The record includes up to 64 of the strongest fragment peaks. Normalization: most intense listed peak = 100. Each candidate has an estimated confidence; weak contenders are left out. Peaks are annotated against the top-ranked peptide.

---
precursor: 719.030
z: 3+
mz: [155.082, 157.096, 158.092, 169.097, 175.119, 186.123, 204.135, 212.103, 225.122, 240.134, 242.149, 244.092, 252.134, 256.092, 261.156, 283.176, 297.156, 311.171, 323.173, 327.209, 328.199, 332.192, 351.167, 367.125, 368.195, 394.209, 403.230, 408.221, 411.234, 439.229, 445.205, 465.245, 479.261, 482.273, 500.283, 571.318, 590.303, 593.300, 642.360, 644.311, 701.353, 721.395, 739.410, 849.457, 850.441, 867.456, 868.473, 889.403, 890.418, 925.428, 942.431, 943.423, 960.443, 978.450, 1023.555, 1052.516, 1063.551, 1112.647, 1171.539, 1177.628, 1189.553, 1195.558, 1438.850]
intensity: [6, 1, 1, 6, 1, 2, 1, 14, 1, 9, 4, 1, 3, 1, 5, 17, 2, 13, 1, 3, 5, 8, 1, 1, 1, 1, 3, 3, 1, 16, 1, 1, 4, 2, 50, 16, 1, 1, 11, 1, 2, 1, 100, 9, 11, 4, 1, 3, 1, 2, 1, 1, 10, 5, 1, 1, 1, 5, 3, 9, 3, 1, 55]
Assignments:
204.14,y2 +GK
261.16,y3 +G
332.19,y4 +A
403.23,y5 +A
500.28,y6 +P
571.32,y7 +A
642.36,y8 +A
739.41,y9 +P
867.46,y10 +Q
1023.56,y12 +GV
1177.63,y14 +PG
242.15,b2 +LQ
978.45,b10
1189.55,b13 +PGG
186.12,y2-H2O
850.44,y10-NH3
1063.55,y13-NH3
225.12,b2-NH3
644.31,b6-H2O
889.40,b9-H2O
960.44,b10-H2O
1171.54,b13-H2O
155.08,internal PG
157.10,internal GV
169.10,internal AP
212.10,internal PGG
240.13,internal PAA
244.09,internal QD
297.16,internal QPA
311.17,internal PGGV
368.20,internal QPAA
408.22,internal PAAPA
439.23,internal PGGVQ
479.26,internal PAAPAA
Peptide call: LQDGTFSGTAPGGVQPAAPAAGGK
Certainty: 99%
Modified residues: none | Elemental formula: C93H147N27O32 | Theoretical neutral mass: 2154.0705 Da | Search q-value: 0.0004 | Neutral mass: 2154.068 Da

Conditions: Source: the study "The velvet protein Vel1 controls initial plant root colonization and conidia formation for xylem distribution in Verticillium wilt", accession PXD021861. The analysed material came from Verticillium dahliae JR2. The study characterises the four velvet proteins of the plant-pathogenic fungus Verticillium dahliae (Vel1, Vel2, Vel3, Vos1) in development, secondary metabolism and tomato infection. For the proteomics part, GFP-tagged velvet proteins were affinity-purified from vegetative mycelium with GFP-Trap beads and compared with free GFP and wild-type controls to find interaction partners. Sample details: strain: JR2; material: mycelium; medium: potato dextrose medium; time: 72 h growth; extract: GFP-Trap affinity pull-down. Digestion enzyme: trypsin. For these measurements the instrument was Q Exactive HF. The software merged each recognised isotope cluster into one peak at charge 1.